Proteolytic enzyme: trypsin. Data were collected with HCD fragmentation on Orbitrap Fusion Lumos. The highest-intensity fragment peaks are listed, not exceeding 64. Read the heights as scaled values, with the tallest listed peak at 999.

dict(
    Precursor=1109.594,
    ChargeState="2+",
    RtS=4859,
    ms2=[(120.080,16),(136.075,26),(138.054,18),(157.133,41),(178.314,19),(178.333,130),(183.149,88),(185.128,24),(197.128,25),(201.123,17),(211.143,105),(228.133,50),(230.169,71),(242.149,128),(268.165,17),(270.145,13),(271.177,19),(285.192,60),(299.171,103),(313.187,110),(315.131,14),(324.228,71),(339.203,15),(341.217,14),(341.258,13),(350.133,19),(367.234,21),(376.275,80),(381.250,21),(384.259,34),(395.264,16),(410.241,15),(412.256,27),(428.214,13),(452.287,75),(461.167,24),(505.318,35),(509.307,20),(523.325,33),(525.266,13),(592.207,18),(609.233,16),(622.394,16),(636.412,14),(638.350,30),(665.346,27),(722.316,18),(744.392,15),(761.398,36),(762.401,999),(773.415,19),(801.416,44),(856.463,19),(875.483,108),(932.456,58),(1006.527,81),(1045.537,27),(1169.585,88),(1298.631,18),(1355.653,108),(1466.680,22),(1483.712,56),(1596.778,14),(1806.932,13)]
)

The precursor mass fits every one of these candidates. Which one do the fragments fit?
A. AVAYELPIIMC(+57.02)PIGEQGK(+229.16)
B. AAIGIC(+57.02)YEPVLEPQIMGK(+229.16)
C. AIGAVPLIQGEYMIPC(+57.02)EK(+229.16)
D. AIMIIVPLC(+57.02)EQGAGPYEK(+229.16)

C, that is, AIGAVPLIQGEYMIPC(+57.02)EK(+229.16). Matched b and y fragment ions: 3 for A, 2 for B, 17 for C and 3 for D.

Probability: 99%
Assignments:
- imm. Y, 136.075
- a2, 157.133
- internal-PL-CO, 183.149
- b2, 185.128
- internal-VP, 197.128
- internal-PL, 211.143
- internal-GAV, 228.133
- intact tag, 230.169
- b3, 242.149
- internal-AVP, 268.165
- a4, 285.192
- internal-IQG, 299.171
- b4, 313.187
- internal-QGE, 315.131
- internal-PLI, 324.228
- internal-IGAV, 341.217
- internal-GEY, 350.133
- y1, 376.275
- internal-AVPL, 381.250
- a5, 384.259
- b5, 412.256
- internal-IQGE, 428.214
- internal-PLIQ, 452.287
- y2, 505.318
- b6, 509.307
- b7, 622.394
- internal-PLIQGE, 638.350
- y3, 665.346
- y4-H2O, 744.392
- y4, 762.401
- y5, 875.483
- y6, 1006.527
- y7, 1169.585
- y8, 1298.631
- y9, 1355.653
- y10-NH3, 1466.680
- y10, 1483.712
- y13, 1806.932